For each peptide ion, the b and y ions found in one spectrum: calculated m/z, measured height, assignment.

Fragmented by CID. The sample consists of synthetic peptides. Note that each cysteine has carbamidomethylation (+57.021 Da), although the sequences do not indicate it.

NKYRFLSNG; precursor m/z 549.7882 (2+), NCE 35
190.082 <6%> <y2>
243.145 <10%> <b2>
277.114 <15%> <y3>
347.188 <2%> <y6++>
355.193 <2%> <b5++>
390.198 <3%> <y4>
406.208 <35%> <b3>
411.735 <10%> <b6++>
428.719 <3%> <y7++>
455.251 <31%> <b7++>
492.767 <32%> <y8++>
537.267 <19%> <y5>
562.310 <13%> <b4>
693.368 <76%> <y6>
709.378 <13%> <b5>
822.462 <45%> <b6>
856.431 <100%> <y7>
909.494 <18%> <b7>

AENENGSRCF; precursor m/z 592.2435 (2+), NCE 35
201.087 <17%> <b2>
315.130 <11%> <b3>
326.117 <61%> <y2>
429.689 <11%> <b8++>
444.173 <33%> <b4>
482.218 <39%> <y3>
492.204 <89%> <y8++>
509.704 <83%> <b9++>
556.725 <11%> <y9++>
558.215 <33%> <b5>
569.250 <94%> <y4>
626.271 <89%> <y5>
740.314 <100%> <y6>
858.370 <89%> <b8>
869.357 <28%> <y7>
983.400 <50%> <y8>
1018.401 <11%> <b9>

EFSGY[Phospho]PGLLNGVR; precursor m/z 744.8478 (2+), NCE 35
274.187 <1%> <y2>
331.209 <3%> <y3>
364.150 <1%> <b3>
413.251 <2%> <y8++>
445.252 <7%> <y4>
534.766 <2%> <y9++>
558.336 <12%> <y5>
563.276 <4%> <y10++>
606.792 <13%> <y11++>
664.201 <23%> <b5>
671.420 <4%> <y6>
680.326 <6%> <y12++>
728.441 <10%> <y7>
761.254 <1%> <b6>
825.494 <100%> <y8>
931.360 <3%> <b8>
1044.444 <3%> <b9>
1068.524 <3%> <y9>
1125.545 <3%> <y10>
1158.487 <1%> <b10>
1212.577 <4%> <y11>
1314.577 <2%> <b12>

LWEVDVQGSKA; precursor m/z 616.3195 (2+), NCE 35
218.150 <5%> <y2>
295.169 <2%> <y6++>
300.171 <55%> <b2>
305.182 <3%> <y3>
362.203 <13%> <y4>
429.213 <45%> <b3>
490.262 <20%> <y5>
528.282 <25%> <b4>
559.777 <19%> <y10++>
571.796 <97%> <b10++>
589.330 <29%> <y6>
643.309 <11%> <b5>
704.357 <41%> <y7>
742.377 <17%> <b6>
803.426 <67%> <y8>
870.436 <11%> <b7>
927.457 <1%> <b8>
932.468 <100%> <y9>
1014.489 <20%> <b9>
1118.548 <3%> <y10>
1142.584 <5%> <b10>

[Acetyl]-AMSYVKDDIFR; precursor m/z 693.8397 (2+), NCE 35
245.095 <2%> <b2>
322.187 <9%> <y2>
332.127 <31%> <b3>
333.166 <5%> <y5++>
361.681 <3%> <b6++>
397.214 <6%> <y6++>
419.194 <3%> <b7++>
435.271 <60%> <y3>
446.748 <3%> <y7++>
495.191 <29%> <b4>
528.280 <21%> <y8++>
533.250 <7%> <b9++>
550.298 <45%> <y4>
571.796 <6%> <y9++>
594.259 <16%> <b5>
606.784 <11%> <b10++>
637.316 <55%> <y10++>
665.325 <100%> <y5>
722.354 <5%> <b6>
793.420 <87%> <y6>
837.381 <25%> <b7>
892.489 <58%> <y7>
952.408 <36%> <b8>
1055.552 <41%> <y8>
1065.492 <3%> <b9>
1142.584 <11%> <y9>
1212.561 <4%> <b10>

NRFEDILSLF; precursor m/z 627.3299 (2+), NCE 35
279.170 <18%> <y2>
366.202 <16%> <y3>
444.732 <7%> <b7++>
479.286 <100%> <y4>
488.248 <25%> <b8++>
544.790 <82%> <b9++>
547.262 <5%> <b4>
592.370 <5%> <y5>
662.289 <5%> <b5>
775.373 <27%> <b6>
888.457 <57%> <b7>
975.489 <45%> <b8>
1088.573 <20%> <b9>

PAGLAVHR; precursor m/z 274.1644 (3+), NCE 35
156.593 <30%> <y2++>
169.097 <10%> <b2>
175.119 <50%> <y1>
206.127 <20%> <y3++>
226.119 <70%> <b3>
241.645 <20%> <y4++>
312.178 <80%> <y2>
326.698 <60%> <y6++>
339.203 <10%> <b4>
362.217 <100%> <y7++>
410.240 <50%> <b5>
411.246 <30%> <y3>

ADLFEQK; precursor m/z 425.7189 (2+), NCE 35
147.113 <9%> <y1>
187.071 <33%> <b2>
275.171 <10%> <y2>
276.145 <3%> <y4++>
300.155 <27%> <b3>
332.687 <33%> <y5++>
390.200 <16%> <y6++>
404.214 <61%> <y3>
447.224 <9%> <b4>
551.282 <92%> <y4>
576.266 <9%> <b5>
664.366 <100%> <y5>
704.325 <14%> <b6>
779.393 <10%> <y6>

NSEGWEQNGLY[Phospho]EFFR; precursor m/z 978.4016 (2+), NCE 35
322.187 <9%> <y2>
331.125 <6%> <b3>
388.146 <3%> <b4>
469.256 <23%> <y3>
506.220 <6%> <y7++>
574.226 <15%> <b5>
598.298 <64%> <y4>
627.271 <5%> <y9++>
703.268 <18%> <b6>
784.832 <17%> <y11++>
813.343 <40%> <y12++>
831.327 <28%> <b7>
841.328 <71%> <y5>
877.864 <32%> <y13++>
921.380 <37%> <y14++>
945.370 <36%> <b8>
954.412 <18%> <y6>
1002.391 <2%> <b9>
1011.434 <100%> <y7>
1115.475 <15%> <b10>
1125.476 <72%> <y8>
1253.535 <18%> <y9>
1358.505 <14%> <b11>
1382.578 <37%> <y10>
1487.547 <15%> <b12>
1568.657 <9%> <y11>
1625.678 <18%> <y12>
1634.616 <7%> <b13>
1781.684 <4%> <b14>

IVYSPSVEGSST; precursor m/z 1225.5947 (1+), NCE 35
463.255 <2%> <b4>
480.194 <4%> <y5>
560.308 <2%> <b5>
579.262 <4%> <y6>
647.340 <5%> <b6>
666.294 <1%> <y7>
746.408 <27%> <b7>
763.347 <100%> <y8>
850.379 <73%> <y9>
875.451 <34%> <b8>
932.472 <19%> <b9>
1013.442 <53%> <y10>
1019.504 <46%> <b10>
1106.536 <46%> <b11>

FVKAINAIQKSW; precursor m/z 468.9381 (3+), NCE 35
188.123 <5%> <b3++>
205.097 <5%> <y1>
247.144 <4%> <b2>
274.645 <6%> <y4++>
280.184 <1%> <b5++>
292.129 <1%> <y2>
331.187 <15%> <y5++>
337.205 <5%> <b6++>
366.706 <6%> <y6++>
372.724 <38%> <b7++>
375.239 <5%> <b3>
420.224 <18%> <y3>
423.727 <5%> <y7++>
429.266 <52%> <b8++>
446.276 <2%> <b4>
493.295 <4%> <b9++>
548.283 <100%> <y4>
557.343 <21%> <b10++>
559.360 <4%> <b5>
579.835 <23%> <y10++>
600.859 <21%> <b11++>
629.369 <2%> <y11++>
661.367 <14%> <y5>
673.403 <5%> <b6>
732.404 <4%> <y6>
744.440 <42%> <b7>
857.524 <2%> <b8>

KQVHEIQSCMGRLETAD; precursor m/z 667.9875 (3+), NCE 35
205.082 <4%> <y2>
306.130 <6%> <y3>
356.229 <3%> <b3>
368.211 <5%> <b6++>
432.240 <20%> <b7++>
435.172 <3%> <y4>
446.713 <1%> <y8++>
475.756 <6%> <b8++>
493.288 <6%> <b4>
526.729 <4%> <y9++>
548.256 <5%> <y5>
555.772 <15%> <b9++>
570.245 <6%> <y10++>
621.292 <24%> <b10++>
622.331 <13%> <b5>
634.274 <8%> <y11++>
649.803 <22%> <b11++>
690.816 <1%> <y12++>
704.357 <4%> <y6>
727.853 <16%> <b12++>
735.415 <11%> <b6>
761.379 <24%> <y7>
784.395 <23%> <b13++>
823.867 <11%> <y14++>
848.917 <100%> <b14++>
863.473 <10%> <b7>
873.401 <5%> <y15++>
892.419 <18%> <y8>
899.440 <81%> <b15++>
934.959 <56%> <b16++>
937.430 <13%> <y16++>
950.505 <3%> <b8>
1052.450 <6%> <y9>
1139.482 <11%> <y10>

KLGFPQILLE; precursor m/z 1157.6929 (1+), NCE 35
446.276 <2%> <b4>
487.313 <1%> <y4>
543.329 <10%> <b5>
671.388 <6%> <b6>
712.424 <37%> <y6>
784.472 <35%> <b7>
859.492 <5%> <y7>
897.556 <53%> <b8>
916.514 <4%> <y8>
1010.640 <100%> <b9>
1029.598 <6%> <y9>